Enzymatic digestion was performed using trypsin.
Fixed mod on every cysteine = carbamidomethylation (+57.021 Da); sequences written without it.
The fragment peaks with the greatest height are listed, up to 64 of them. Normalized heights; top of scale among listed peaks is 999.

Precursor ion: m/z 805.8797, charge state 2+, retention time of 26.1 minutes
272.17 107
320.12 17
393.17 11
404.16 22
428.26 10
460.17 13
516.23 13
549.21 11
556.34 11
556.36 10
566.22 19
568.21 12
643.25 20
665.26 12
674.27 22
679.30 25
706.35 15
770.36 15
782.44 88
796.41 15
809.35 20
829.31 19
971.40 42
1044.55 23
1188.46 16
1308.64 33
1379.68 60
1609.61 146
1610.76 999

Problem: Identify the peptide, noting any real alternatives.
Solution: ACATYFDPEKGPVR
Assignment confidence: secure

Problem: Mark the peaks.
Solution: y(4) (428.26), y(5) (556.36), y(7) (782.44), y(9) (1044.55), y(11) (1308.64), y(12) (1379.68), y(13)++ (770.36), b(4) (404.16), b(7) (829.31), b(5)-H2O (549.21), parent (1610.76)

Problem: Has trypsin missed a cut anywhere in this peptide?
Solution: Total missed: 1 (after K10).

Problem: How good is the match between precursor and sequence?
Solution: Expected m/z 805.8852; deviation -6.8 ppm.